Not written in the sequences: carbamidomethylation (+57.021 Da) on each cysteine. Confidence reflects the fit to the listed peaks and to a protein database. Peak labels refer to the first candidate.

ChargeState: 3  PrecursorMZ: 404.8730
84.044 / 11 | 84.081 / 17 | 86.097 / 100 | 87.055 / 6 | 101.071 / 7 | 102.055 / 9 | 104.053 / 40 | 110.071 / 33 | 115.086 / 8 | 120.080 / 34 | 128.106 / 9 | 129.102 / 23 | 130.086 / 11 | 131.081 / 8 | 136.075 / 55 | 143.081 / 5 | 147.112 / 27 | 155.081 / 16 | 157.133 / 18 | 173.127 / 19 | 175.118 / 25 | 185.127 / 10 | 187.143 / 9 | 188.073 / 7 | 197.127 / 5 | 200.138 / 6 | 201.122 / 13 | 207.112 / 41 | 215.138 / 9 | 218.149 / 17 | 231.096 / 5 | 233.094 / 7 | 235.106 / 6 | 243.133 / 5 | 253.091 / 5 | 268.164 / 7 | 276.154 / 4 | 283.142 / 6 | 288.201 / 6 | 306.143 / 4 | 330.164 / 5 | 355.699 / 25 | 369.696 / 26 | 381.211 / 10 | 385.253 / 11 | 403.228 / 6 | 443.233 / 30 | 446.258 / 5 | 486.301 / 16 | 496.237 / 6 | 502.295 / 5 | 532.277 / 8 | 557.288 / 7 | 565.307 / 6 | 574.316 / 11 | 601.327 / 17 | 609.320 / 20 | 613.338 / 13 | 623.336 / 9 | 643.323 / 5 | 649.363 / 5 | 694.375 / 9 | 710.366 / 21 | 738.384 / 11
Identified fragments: {"175.118": "y1 +R", "288.201": "y2 +I", "385.253": "y3 +P", "486.301": "y4 +T", "601.327": "y5 +D", "738.384": "y6 +H", "369.696": "y6^2", "532.277": "y9-18^2", "233.094": "a2", "84.044": "imm E-18", "86.097": "imm L/I", "102.055": "imm E", "104.053": "imm M", "110.071": "imm H"}
What it could be:
#1 METLHDTPIR (confidence 99%)
Molecular formula: C51H85N15O17S
Calculated monoisotopic mass: 1211.5969 Da

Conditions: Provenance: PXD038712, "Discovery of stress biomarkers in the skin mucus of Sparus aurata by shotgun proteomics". Sample: Sparus aurata. The sample: material: skin mucus; treatment: hypoxia. The digesting enzyme was trypsin. What were the spectra measured on? Q Exactive.